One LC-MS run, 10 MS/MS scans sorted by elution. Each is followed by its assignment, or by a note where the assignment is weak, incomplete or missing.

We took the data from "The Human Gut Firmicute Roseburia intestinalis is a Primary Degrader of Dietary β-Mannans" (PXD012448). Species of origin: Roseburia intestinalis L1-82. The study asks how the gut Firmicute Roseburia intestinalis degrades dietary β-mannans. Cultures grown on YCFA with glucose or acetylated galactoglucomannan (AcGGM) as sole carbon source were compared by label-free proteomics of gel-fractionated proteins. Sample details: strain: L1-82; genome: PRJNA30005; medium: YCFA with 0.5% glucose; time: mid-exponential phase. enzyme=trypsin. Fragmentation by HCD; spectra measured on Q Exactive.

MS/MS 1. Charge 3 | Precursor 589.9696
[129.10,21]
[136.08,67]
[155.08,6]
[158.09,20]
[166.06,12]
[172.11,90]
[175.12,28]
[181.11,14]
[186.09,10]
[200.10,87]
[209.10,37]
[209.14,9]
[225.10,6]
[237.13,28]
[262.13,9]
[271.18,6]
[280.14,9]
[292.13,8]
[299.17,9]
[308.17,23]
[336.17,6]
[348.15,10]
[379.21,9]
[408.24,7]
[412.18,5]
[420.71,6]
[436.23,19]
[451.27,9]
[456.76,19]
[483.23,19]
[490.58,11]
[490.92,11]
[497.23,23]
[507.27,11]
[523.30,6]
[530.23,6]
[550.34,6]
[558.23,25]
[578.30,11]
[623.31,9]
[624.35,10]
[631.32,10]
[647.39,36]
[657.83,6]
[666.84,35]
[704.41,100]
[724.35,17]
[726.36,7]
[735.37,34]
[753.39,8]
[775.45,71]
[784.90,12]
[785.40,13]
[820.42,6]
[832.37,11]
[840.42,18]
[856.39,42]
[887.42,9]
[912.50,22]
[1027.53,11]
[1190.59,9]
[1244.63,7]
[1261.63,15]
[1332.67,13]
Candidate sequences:
#1 (+57.02)-AAVHAAYDHAGPVYLR	fairly high
Fragment matches:
136.08,imm. Y
155.08,int GP
158.09,y(1)-NH3
172.11,a(2)
175.12,y(1)
181.11,int HA-CO
200.10,b(2)
209.10,int HA
209.14,int VH-CO
237.13,int VH
271.18,a(3)
280.14,int HAA
299.17,b(3)
308.17,int AVH
379.21,int AVHA
408.24,a(4)
436.23,b(4)
451.27,y(3)
456.76,y(8)++
490.58,y(13)+++
490.92,y(13)+++ M+1
497.23,b(9)++
507.27,b(5)
550.34,y(4)
578.30,b(6)
631.32,y(11)++
647.39,y(5)
657.83,y(12)-H2O++
666.84,y(12)++
704.41,y(6)
726.36,y(13)-H2O++
735.37,y(13)++
775.45,y(7)
784.90,y(14)++
785.40,y(14)++ M+1
820.42,y(15)++
856.39,b(8)
912.50,y(8)
1027.53,y(9)
1190.59,y(10)
1261.63,y(11)
1332.67,y(12)

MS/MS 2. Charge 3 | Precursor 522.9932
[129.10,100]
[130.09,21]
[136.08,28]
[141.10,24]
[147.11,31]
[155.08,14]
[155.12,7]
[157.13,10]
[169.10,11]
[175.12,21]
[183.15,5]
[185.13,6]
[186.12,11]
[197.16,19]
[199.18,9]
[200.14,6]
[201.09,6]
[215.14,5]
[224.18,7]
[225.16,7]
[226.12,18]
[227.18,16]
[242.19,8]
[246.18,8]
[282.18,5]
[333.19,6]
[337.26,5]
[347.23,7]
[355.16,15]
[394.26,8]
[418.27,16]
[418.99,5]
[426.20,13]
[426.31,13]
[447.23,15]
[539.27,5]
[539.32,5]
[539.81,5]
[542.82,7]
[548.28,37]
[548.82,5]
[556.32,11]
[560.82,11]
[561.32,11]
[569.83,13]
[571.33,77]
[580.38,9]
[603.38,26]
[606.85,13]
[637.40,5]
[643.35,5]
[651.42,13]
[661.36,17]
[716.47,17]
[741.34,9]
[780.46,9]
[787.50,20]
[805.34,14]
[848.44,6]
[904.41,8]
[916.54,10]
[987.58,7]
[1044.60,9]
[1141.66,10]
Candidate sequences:
#1 KLLAPGAEAIK(+57.02)ATVK	fairly high
Fragment matches:
129.10,y(1)-H2O
130.09,y(1)-NH3
147.11,y(1)
224.18,b(2)-H2O
225.16,b(2)-NH3
226.12,int APG
242.19,b(2)
246.18,y(2)
282.18,b(6)-NH3++
337.26,b(3)-H2O
347.23,y(3)
355.16,int PGAE
394.26,y(7)++
418.27,y(4)
426.20,int PGAEA
426.31,b(4)
571.33,y(11)++
580.38,b(6)
603.38,y(5)
606.85,y(12)++
651.42,b(7)
716.47,y(6)
780.46,b(8)
787.50,y(7)
916.54,y(8)
987.58,y(9)
1044.60,y(10)
1141.66,y(11)

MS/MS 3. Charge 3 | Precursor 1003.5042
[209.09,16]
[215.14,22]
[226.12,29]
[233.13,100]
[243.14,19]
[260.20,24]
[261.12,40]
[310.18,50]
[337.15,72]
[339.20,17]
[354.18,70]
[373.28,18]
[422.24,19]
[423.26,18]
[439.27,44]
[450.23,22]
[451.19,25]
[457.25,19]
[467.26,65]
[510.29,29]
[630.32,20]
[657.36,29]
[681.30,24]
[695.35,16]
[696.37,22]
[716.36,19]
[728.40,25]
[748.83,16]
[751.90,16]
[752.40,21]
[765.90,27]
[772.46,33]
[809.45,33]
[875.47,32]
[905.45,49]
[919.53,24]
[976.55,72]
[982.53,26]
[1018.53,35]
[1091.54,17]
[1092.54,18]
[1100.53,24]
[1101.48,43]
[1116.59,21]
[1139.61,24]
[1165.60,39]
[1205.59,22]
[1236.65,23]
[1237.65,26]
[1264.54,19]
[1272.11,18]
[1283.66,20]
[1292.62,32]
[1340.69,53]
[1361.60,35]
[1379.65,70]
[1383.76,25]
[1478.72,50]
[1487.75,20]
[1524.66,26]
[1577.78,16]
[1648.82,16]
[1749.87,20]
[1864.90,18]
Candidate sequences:
#1 TKGDRPDVIPDGC(+57.02)VNFAFLGQFAETPR isolated at M+1	low
Fragment matches:
905.45,y(8)
982.53,b(9)
1018.53,y(9)
1165.60,y(10)
1236.65,y(11)
1237.65,y(11) M+1

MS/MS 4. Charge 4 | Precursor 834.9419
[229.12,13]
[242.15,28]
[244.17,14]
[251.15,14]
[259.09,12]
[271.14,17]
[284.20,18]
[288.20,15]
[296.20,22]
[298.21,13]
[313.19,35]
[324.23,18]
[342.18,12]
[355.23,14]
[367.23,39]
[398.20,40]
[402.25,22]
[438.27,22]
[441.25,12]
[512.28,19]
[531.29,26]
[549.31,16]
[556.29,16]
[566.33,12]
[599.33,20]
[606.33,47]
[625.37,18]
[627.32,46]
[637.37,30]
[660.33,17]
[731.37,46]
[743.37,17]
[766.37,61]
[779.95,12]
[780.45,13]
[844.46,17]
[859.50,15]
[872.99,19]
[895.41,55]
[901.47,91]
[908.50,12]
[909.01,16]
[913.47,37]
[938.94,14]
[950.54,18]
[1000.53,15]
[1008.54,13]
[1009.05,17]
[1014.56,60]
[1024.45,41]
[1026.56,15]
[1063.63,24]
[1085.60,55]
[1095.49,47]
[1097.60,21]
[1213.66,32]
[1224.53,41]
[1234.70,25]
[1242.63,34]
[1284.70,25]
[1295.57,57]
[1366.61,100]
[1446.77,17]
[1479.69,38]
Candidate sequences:
#1 LLAGTFLHPILIGNPDK(+57.02)IAAEAEEC(+57.02)GFNIR	medium
#2 LLAGTFLHPILIGNPD(+57.02)KIAAEAEEC(+57.02)GFNIR	very low
Fragment matches, assuming the first:
242.15,int LAG
284.20,int LIG
288.20,y(2)
298.21,b(3)
324.23,int PIL
355.23,b(4)
398.20,int PDK(+57.02)
402.25,y(3)
438.27,b(5)-H2O
549.31,y(4)
606.33,y(5)
766.37,y(6)
895.41,y(7)
938.94,y(16)++
950.54,b(9)
1024.45,y(8)
1063.63,b(10)
1095.49,y(9)
1224.53,y(10)
1242.63,y(22)++
1295.57,y(11)
1366.61,y(12)
1479.69,y(13)

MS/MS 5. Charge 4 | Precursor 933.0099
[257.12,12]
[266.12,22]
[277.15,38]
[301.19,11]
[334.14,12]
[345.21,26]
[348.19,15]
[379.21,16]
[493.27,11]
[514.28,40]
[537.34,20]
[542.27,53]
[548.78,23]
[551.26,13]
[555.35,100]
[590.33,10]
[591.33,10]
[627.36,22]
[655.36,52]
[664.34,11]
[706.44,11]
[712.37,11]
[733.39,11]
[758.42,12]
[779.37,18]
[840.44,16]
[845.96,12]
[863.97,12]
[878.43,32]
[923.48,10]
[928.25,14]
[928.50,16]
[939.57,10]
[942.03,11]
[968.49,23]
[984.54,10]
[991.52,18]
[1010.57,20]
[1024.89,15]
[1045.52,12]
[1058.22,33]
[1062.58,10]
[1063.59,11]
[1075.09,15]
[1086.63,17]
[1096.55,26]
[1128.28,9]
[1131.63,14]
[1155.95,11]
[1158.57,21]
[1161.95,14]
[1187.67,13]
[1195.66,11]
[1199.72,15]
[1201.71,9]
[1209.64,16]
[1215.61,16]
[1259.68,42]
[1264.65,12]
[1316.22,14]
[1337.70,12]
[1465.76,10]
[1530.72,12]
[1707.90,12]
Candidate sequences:
#1 YLAGHLGGAQQLGAQIEHNEIDLVIFLRDPLTPK isolated at M+2	high
Fragment matches:
257.12,int QQ
266.12,int AGH
277.15,b(2)
345.21,y(3)
348.19,b(3)
379.21,int LAGH
514.28,a(5)
537.34,y(5)-H2O
542.27,b(5)
548.78,b(11)++
555.35,y(5)
627.36,a(6)
655.36,b(6)
706.44,y(12)++
712.37,b(7)
733.39,b(15)++
840.44,b(9)
928.25,precursor-NH3++++
928.50,precursor-NH3++++ M+1
939.57,y(8)
942.03,y(16)++
968.49,b(10)
1010.57,y(17)++
1024.89,y(28)+++
1058.22,b(29)+++
1062.58,y(29)+++
1075.09,y(18)++
1086.63,y(9)
1096.55,b(11)
1128.28,b(31)+++
1131.63,y(19)++
1158.57,b(22)++
1161.95,b(32)+++
1195.66,y(20)++
1199.72,y(10)
1209.64,b(12)
1259.68,y(22)++
1264.65,b(24)++
1316.22,y(23)++
1337.70,b(14)
1465.76,b(15)
1707.90,b(17)

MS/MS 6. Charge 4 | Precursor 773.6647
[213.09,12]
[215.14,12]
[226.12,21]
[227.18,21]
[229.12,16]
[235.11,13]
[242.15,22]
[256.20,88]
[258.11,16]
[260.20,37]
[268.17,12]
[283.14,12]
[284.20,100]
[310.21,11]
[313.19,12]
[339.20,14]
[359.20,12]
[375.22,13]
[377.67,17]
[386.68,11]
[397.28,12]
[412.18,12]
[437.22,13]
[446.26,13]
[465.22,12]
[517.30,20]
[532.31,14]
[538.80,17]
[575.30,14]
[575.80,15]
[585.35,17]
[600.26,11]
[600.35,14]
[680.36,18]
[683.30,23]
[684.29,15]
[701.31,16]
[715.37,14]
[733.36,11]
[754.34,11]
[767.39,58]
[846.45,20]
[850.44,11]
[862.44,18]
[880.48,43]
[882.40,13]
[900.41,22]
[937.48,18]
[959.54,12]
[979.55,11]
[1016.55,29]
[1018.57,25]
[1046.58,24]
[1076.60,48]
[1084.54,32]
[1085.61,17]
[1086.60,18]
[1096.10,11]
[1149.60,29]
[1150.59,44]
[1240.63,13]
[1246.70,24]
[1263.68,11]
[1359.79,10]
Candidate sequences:
#1 QAIDGDTAQVGPQIAEHLGLPVISYAADIK isolated at M+1	high
Fragment matches:
258.11,int AAD
260.20,y(2)
268.17,int GLP
283.14,int GPQ
284.20,int LGL
310.21,int LPV
313.19,b(3)
339.20,int PQI
375.22,y(3)
446.26,y(4)
517.30,y(5)
538.80,y(10)++
600.26,b(6)
680.36,y(6)
683.30,b(7)-H2O
684.29,b(7)-NH3
701.31,b(7)
754.34,b(8)-H2O
767.39,y(7)
880.48,y(8)
882.40,b(9)-H2O
900.41,b(9)
979.55,y(9)
1046.58,y(20)++
1076.60,y(10)
1096.10,y(21)++
1246.70,y(12)
1359.79,y(13)

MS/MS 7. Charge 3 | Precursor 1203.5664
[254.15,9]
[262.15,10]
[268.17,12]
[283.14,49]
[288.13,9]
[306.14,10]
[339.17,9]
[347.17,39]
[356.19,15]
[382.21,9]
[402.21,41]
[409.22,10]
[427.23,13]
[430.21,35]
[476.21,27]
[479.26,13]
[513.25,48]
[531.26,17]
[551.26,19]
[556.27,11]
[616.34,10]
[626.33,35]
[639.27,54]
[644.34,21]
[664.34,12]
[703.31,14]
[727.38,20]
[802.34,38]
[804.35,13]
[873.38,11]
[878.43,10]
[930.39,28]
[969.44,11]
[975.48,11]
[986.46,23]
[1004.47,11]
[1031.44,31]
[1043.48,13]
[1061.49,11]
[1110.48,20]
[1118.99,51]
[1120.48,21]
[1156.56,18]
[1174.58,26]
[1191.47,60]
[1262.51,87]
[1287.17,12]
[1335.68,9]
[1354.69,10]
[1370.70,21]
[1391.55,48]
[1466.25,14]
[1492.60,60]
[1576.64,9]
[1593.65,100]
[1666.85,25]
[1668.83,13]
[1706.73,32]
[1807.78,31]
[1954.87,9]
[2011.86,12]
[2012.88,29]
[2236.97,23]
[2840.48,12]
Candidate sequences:
#1 GANLAEM(+15.99)TSIGLPVPQGFTITTEAC(+57.02)TQYYEDGR isolated at M+2	high
Fragment matches:
268.17,int GLP
283.14,int PQG
288.13,int GFT-H2O
306.14,int GFT
339.17,b(4)-NH3
347.17,y(3)
356.19,b(4)
382.21,int VPQG
409.22,b(5)-H2O
427.23,b(5)
430.21,int PQGF
476.21,y(4)
479.26,int PVPQG
531.26,int PQGFT
556.27,b(6)
626.33,int PVPQGF
639.27,y(5)
644.34,int PQGFTI
703.31,b(7)
802.34,y(6)
804.35,b(8)
873.38,b(9)-H2O
930.39,y(7)
986.46,b(10)-H2O
1004.47,b(10)
1031.44,y(8)
1043.48,b(11)-H2O
1061.49,b(11)
1110.48,y(19)-NH3++
1118.99,y(19)++
1156.56,b(12)-H2O
1174.58,b(12)
1191.47,y(9)
1262.51,y(10)
1370.70,b(14)
1391.55,y(11)
1492.60,y(12)
1593.65,y(13)
1706.73,y(14)
1807.78,y(15)
2011.86,y(17)
2012.88,y(17) M+1
2236.97,y(19)

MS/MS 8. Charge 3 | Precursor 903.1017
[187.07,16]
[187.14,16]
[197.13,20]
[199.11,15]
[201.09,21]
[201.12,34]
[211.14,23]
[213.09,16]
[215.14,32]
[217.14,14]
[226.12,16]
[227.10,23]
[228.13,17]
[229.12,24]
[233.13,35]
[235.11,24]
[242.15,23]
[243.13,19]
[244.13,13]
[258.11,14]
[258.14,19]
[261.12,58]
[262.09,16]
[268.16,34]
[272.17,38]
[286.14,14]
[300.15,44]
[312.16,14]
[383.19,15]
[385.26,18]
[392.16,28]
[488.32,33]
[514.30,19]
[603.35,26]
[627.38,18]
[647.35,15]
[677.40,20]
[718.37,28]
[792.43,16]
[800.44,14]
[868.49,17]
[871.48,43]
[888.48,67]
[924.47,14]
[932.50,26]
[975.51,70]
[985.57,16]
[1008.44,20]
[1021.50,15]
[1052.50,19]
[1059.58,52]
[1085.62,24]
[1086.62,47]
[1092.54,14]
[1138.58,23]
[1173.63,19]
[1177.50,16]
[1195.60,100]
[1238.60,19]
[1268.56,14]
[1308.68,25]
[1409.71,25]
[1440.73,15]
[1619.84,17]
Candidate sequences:
#1 NKN(+0.98)GIDFSMPYMLGYSGLDDSLLR	low
#2 N(+0.98)KNGIDFSMPYMLGYSGLDDSLLR	very low
Fragment matches, assuming the first:
226.12,b(2)-NH3
258.14,int SGL
286.14,int N(+0.98)GI
392.16,int MPY
488.32,y(4)
603.35,y(5)
718.37,y(6)
888.48,y(8)
975.51,y(9)
1008.44,b(9)
1138.58,y(10)
1195.60,y(11)
1268.56,b(11)
1308.68,y(12)

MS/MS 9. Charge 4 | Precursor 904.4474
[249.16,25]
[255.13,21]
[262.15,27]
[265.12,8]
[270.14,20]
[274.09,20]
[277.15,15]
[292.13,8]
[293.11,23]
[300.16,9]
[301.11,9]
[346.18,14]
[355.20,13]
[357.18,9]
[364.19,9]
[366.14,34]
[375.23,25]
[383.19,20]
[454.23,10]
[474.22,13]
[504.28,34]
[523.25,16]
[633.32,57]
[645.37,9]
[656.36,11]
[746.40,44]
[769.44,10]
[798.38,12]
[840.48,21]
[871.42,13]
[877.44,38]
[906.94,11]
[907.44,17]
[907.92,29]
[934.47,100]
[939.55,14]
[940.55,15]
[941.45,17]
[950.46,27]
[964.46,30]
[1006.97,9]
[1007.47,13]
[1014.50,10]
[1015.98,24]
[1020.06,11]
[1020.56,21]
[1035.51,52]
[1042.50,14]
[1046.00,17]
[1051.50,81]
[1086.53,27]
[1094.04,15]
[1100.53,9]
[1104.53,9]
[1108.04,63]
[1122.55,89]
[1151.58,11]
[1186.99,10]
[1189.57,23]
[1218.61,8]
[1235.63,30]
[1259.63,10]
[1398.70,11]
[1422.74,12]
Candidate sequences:
#1 TSVPEKESIESFAAHQASMAIYLSTGMLEELSR isolated at M+2	high
Fragment matches:
249.16,int IY-CO
262.15,y(2)
270.14,b(3)-H2O
277.15,int IY
346.18,int YLS-H2O
355.20,int PEK
364.19,int YLS
375.23,y(3)
474.22,int EKES
504.28,y(4)
633.32,y(5)
746.40,y(6)
871.42,b(16)++
877.44,y(7)
906.94,b(17)++
907.44,b(17)++ M+1
934.47,y(8)
941.45,b(18)-H2O++
950.46,b(18)++
1006.97,b(19)-H2O++
1007.47,b(19)-NH3++
1015.98,b(19)++
1035.51,y(9)
1042.50,b(20)-H2O++
1051.50,b(20)++
1104.53,y(20)++
1108.04,b(21)++
1122.55,y(10)
1189.57,b(22)++
1218.61,y(11)-NH3
1235.63,y(11)
1398.70,y(12)

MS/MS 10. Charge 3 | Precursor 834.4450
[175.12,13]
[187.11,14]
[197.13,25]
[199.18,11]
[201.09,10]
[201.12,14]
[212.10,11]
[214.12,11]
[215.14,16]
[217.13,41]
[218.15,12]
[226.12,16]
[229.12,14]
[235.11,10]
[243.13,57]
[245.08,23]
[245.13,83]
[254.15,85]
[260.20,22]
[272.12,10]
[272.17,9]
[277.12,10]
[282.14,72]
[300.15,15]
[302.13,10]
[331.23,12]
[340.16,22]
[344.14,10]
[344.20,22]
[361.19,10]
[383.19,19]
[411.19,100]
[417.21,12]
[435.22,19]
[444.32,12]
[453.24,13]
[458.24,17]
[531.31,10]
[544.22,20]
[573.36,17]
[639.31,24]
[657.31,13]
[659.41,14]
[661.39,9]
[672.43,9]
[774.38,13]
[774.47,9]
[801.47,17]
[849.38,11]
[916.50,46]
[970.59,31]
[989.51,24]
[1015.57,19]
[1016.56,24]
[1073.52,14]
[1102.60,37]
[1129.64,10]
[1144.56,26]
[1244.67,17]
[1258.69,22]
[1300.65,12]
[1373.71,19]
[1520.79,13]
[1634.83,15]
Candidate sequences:
#1 IGYTPNQIADAVGVSVDEVEAIIK	high
Fragment matches:
260.20,y(2)
300.15,int IAD
302.13,int SVD
340.16,int PNQ
344.14,int VDE
417.21,b(4)-H2O
435.22,b(4)
444.32,y(4)
453.24,int PNQI
573.36,y(5)
639.31,int PNQIAD
672.43,y(6)
774.38,b(7)
801.47,y(7)
916.50,y(8)
1015.57,y(9)
1016.56,y(9) M+1
1073.52,b(10)
1102.60,y(10)
1144.56,b(11)
1258.69,y(12)
1300.65,b(13)